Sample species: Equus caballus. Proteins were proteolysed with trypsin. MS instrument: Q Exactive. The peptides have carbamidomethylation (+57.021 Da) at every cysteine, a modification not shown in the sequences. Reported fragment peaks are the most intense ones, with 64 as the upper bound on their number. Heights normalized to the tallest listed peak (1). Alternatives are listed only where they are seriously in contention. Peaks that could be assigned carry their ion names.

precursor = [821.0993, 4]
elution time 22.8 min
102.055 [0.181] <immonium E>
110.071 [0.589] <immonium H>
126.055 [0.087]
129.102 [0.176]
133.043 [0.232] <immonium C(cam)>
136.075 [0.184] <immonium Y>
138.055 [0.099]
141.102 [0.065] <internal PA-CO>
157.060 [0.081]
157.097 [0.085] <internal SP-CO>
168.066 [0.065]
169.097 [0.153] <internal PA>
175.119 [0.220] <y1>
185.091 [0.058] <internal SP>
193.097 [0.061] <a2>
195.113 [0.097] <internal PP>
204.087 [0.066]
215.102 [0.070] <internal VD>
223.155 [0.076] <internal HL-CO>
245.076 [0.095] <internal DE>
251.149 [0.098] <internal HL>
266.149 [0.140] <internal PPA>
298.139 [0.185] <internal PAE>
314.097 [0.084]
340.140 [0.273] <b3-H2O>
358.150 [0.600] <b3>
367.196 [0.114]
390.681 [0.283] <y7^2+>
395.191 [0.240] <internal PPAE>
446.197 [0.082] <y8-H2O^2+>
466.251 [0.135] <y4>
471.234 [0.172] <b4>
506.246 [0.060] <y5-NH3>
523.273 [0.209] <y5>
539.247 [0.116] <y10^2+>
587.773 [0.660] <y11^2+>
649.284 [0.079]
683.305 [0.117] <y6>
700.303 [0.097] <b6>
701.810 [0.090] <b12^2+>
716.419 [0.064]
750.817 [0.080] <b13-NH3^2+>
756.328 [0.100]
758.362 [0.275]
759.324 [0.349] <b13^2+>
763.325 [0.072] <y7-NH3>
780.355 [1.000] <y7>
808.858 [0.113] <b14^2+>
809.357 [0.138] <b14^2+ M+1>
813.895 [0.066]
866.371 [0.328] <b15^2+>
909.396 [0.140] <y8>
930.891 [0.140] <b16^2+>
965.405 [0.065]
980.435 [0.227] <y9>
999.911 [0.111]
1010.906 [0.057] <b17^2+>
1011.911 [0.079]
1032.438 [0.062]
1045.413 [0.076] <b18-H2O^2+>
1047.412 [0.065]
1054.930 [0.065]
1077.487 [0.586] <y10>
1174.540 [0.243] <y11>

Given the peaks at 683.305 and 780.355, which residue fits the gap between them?
Observed difference: 97.050. Matching residue: proline (P). Residue mass: 97.053.

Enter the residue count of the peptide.
29 amino acid residues.

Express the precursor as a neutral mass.
Neutral mass: 3280.368 Da; formula: (m/z − 1.00728) × 4.

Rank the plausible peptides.
GYHLNDEGTRCVDVDECSPPAEPCGPGHR (99%)

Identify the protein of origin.
Fibulin-1 (FBLN1, A0A3Q2GXX5), residues 346 to 374.

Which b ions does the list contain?
b3, b4, b6, b12, b13, b14, b15, b16 and b17.

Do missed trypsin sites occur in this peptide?
The count is 1, after R10.